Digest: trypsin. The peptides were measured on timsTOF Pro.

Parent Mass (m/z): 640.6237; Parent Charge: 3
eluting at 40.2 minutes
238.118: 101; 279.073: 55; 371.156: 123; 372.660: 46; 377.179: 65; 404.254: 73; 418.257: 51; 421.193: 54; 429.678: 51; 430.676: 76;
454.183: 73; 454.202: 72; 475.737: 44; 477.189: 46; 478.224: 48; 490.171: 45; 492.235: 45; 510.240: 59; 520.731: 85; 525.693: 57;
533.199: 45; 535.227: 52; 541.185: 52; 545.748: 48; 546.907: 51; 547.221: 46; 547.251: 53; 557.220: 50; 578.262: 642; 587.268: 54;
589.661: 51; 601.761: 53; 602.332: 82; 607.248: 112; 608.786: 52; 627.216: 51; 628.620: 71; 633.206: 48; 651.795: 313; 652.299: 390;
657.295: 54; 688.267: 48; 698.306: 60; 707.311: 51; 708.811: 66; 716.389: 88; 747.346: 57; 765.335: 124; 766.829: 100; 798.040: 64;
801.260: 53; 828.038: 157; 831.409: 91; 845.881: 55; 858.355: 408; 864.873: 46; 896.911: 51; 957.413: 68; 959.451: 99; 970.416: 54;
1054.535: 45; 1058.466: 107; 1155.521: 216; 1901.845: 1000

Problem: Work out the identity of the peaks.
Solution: 421.193 (y3); 607.248 (y5); 372.660 (y6²⁺); 858.355 (y8); 429.678 (y8²⁺); 957.413 (y9); 1058.466 (y10); 1155.521 (y11); 578.262 (y11²⁺); 651.795 (y12²⁺); 766.829 (y14²⁺); 845.881 (y16²⁺); 765.335 (b7); 520.731 (y10-H2O²⁺); 707.311 (y13-H2O²⁺); 371.156 (b4-NH3); 864.873 (b17-NH3²⁺); 652.299 (y12²⁺ isotope)

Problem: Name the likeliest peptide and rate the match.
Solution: QTASTEFPTVGGHDAMDR (99%)

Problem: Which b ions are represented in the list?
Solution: b7.